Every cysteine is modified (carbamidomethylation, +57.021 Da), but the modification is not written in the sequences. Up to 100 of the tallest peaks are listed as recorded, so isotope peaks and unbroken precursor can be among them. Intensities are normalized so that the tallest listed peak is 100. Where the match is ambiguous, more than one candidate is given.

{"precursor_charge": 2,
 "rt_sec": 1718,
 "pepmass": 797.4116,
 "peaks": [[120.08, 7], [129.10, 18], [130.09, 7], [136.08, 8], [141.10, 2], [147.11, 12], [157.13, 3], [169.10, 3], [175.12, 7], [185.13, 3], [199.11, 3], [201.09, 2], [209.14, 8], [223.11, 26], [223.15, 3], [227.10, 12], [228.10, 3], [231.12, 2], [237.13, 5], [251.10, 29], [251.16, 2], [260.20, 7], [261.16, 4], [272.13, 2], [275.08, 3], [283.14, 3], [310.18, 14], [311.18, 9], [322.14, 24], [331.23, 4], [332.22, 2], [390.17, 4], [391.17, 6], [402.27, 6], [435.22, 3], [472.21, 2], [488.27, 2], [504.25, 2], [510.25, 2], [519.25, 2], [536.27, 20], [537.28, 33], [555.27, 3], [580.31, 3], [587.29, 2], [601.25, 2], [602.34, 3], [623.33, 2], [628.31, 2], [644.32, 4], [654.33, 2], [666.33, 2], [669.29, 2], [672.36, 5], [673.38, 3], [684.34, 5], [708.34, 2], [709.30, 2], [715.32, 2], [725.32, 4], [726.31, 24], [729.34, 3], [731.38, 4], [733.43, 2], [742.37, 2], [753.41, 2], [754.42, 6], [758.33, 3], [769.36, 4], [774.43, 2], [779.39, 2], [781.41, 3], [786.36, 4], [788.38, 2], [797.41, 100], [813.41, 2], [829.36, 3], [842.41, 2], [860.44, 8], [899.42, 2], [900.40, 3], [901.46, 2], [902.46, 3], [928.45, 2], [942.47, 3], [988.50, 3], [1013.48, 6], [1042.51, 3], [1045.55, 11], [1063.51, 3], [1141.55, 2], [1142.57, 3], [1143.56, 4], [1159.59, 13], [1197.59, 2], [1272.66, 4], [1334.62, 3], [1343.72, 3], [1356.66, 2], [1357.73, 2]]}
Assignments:
m/z 129.10: y(1)-H2O
m/z 130.09: y(1)-NH3
m/z 136.08: immonium Y
m/z 147.11: y(1)
m/z 223.11: a(2)
m/z 251.10: b(2)
m/z 260.20: y(2)
m/z 272.13: int. AEA
m/z 322.14: b(3)
m/z 331.23: y(3)
m/z 402.27: y(4)
m/z 435.22: b(4)
m/z 580.31: y(11)^2
m/z 602.34: y(6)
m/z 672.36: y(13)^2
m/z 731.38: y(7)
m/z 797.41: precursor^2
m/z 842.41: y(8)-H2O
m/z 860.44: y(8)
m/z 1045.55: y(10)
m/z 1063.51: b(10)
m/z 1142.57: y(11)-NH3
m/z 1159.59: y(11)
m/z 1272.66: y(12)
m/z 1334.62: b(13)
m/z 1343.72: y(13)
Best candidate: SYALNGKEEAEAALK
Probability: 99%
Competing matches: none
PTMs: none; Chemical formula: C69H112N18O25; Matched intensity: 49%; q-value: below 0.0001; Species: Mus musculus; Neutral mass: 1592.809 Da; Order not shown by the fragments: S1-Y2, G6-K7

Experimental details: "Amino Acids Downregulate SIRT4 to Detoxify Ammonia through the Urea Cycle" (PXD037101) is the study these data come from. Sample species: Mus musculus. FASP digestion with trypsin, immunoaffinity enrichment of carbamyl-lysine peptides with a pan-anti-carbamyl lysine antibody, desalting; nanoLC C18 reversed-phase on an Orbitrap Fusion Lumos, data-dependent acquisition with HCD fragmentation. Recorded for this sample: material: liver; extract: carbamyl-lysine peptide immunoenrichment. Peptides were produced with trypsin as the protease. For these measurements the instrument was Orbitrap Fusion Lumos and fragmentation was done by HCD.